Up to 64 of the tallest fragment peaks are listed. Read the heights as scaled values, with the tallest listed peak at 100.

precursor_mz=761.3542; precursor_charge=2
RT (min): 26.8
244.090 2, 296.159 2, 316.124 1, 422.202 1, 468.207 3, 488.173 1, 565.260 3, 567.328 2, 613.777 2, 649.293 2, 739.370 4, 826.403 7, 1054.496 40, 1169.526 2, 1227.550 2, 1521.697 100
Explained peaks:
y4 567.328
y6 739.370
y7 826.403
y9 1054.496
y10 1169.526
y11++ 613.777
y12++ 649.293
b3 296.159
b5 468.207
b6 565.260
precursor 1521.697
int AGD 244.090
Possible sequences:
* [-17.0265]-QLAGDPMSGDTYRK, probability 99%
Calculated monoisotopic mass: 1520.6929 Da | Explained intensity: 96% | Bond coverage: 8 of 13 | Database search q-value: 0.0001 | Neutral mass: 1520.694 Da

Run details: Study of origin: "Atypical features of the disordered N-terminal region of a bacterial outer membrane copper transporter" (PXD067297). Sample species: Caulobacter vibrioides NA1000. Protein digestion was performed with trypsin. Analysis was carried out on timsTOF Pro.